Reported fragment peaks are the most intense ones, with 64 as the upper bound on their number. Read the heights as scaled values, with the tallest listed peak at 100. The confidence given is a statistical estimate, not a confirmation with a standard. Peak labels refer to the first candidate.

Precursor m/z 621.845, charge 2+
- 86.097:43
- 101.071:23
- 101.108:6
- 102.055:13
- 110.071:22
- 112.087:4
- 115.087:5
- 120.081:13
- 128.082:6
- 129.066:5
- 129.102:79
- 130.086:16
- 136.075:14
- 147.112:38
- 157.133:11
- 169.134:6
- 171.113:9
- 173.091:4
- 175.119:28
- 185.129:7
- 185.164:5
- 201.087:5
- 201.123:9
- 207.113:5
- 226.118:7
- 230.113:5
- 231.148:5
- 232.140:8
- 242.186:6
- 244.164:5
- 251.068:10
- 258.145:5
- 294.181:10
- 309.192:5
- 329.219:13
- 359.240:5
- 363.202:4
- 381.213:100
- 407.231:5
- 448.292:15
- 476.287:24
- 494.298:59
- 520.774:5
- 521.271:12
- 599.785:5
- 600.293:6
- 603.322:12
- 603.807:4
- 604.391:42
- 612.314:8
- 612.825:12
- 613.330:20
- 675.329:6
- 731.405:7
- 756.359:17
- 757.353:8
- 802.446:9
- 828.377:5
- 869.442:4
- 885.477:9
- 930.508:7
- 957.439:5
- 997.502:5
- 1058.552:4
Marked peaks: Imm-L/I 86.097, Imm-Q 101.071, Imm-K 101.108, Imm-E 102.055, Imm-R-NH3 112.087, a_2 157.133, y_1 175.119, b_2 185.129, y_3 359.240, y_9-H2O^2 520.774, y_9-NH3^2 521.271, precursor-NH3^2 613.330, y_6 731.405, y_7 802.446, y_8 930.508, y_9 1058.552
Assignment: ALQQAKEDLAR
Estimated probability: 75%
Runners-up: something unlisted (prob. 25%)
Observed mass: 1241.675 Da

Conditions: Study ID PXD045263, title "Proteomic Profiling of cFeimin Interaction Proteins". The specimen is from Homo sapiens. The sample: strain: HSkMC; material: skeletal muscle cells; genotype: overexpression of Flag-tagged cFeimin; treatment: adenoviral infection; bait Flag-cFeimin; time: 48 h differentiation; extract: anti-Flag (DYKDDDK) agarose pull-down; fraction: gel region 75-150 kDa. Digestion protease: trypsin. MS/MS on Orbitrap Fusion, fragmentation by HCD.